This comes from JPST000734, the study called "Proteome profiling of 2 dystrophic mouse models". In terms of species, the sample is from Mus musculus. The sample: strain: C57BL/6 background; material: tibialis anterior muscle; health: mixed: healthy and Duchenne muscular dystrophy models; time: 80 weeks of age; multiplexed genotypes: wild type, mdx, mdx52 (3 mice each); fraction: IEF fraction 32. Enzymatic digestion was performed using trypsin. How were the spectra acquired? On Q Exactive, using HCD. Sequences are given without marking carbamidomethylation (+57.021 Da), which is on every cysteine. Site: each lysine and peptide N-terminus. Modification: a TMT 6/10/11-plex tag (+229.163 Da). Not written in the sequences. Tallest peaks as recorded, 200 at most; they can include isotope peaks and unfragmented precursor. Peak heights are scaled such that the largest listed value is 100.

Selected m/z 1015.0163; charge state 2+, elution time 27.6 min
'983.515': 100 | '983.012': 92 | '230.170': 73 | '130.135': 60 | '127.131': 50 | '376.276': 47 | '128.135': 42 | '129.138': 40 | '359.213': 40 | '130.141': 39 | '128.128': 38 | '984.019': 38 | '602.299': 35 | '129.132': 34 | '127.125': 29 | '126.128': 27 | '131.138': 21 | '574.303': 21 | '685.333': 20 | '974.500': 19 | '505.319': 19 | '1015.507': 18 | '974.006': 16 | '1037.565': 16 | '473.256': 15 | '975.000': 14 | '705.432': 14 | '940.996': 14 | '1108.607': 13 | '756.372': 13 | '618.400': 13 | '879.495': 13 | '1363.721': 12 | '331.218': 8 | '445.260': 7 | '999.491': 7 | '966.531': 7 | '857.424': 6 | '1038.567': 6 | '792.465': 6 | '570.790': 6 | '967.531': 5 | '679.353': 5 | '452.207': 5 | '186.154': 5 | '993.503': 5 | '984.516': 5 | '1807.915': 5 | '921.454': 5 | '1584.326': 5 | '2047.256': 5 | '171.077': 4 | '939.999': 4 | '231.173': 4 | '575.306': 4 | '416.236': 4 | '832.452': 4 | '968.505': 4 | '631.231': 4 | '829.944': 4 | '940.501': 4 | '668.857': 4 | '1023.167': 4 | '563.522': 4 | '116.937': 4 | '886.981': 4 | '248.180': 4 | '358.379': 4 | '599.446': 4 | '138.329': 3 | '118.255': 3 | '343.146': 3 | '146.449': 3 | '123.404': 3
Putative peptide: ENEM(+15.99)ATAASSSSLEK
Match confidence: very strong
Mods: oxidation on M4; Calculated mass: 2028.0087 Da; Explained intensity: 83%; Bonds covered: 12 of 14; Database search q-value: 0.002; Observed mass: 2028.018 Da; Peptide ends: one end was not made by the enzyme; Residues whose order the peaks leave open: M4-T6
Ion assignments:
126.128 → tag reporter
127.125 → tag reporter
127.131 → tag reporter
128.128 → tag reporter
128.135 → tag reporter
129.132 → tag reporter
129.138 → tag reporter
130.135 → tag reporter
130.141 → tag reporter
131.138 → tag reporter
230.170 → cleaved tag
231.173 → cleaved tag isotope
331.218 → a1
359.213 → b1
376.276 → y1
445.260 → a2
473.256 → b2
505.319 → y2
574.303 → a3
575.306 → a3 isotope
602.299 → b3
618.400 → y3
685.333 → b4-CH4SO
705.432 → y4
756.372 → b5-CH4SO
792.465 → y5
857.424 → b6-CH4SO
879.495 → y6
966.531 → y7
967.531 → y7 isotope
983.012 → parent-CH4SO++
983.515 → parent-CH4SO++ isotope
984.019 → parent-CH4SO++ 2nd isotope
984.516 → parent-CH4SO++ 3rd isotope
999.491 → b8-CH4SO
1037.565 → y8
1038.567 → y8 isotope
1108.607 → y9
1363.721 → y12-CH4SO